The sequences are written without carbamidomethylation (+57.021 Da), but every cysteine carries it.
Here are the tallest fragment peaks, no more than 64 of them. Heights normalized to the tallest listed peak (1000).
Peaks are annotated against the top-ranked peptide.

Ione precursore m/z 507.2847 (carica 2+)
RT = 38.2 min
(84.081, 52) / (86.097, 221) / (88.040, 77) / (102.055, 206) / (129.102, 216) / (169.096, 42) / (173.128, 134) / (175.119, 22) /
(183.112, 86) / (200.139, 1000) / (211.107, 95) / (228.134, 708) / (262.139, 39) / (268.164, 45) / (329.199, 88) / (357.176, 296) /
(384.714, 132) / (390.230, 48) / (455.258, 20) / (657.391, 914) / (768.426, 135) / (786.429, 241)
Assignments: y2 +DK at 262.139, y3 +K at 390.230, y6 +PAV at 657.391, y6^2+ at 329.199, y7 +E at 786.429, b2 +NL at 228.134, b3 +E at 357.176, y1-H2O at 129.102, y7-H2O at 768.426, y7-H2O^2+ at 384.714, b2-NH3 at 211.107, a2 at 200.139, PA internal at 169.096, PAV internal at 268.164, imm. K-NH3 at 84.081, imm. L/I at 86.097, imm. D at 88.040, imm. E at 102.055
Candidate peptides:
1. NLEPAVKDK, 98%
Mods: none
Cleavages seen: 4 of 8
From protein: Uncharacterized protein (PP_1246, Q88NG3)
Residues: 291-299
Neutral mass: 1012.555 Da
Order not fixed by the main ion series: N1-L2, P4-V6, D8-K9

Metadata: The sample was sourced from Pseudomonas putida KT2440. The sample: strain: PaW85 (KT2440 isogenic); material: whole cells; genotype: truA deletion; medium: M9 glucose + casamino acids; time: mid-log phase. Peptides were produced with trypsin as the protease. Run on LTQ Orbitrap XL.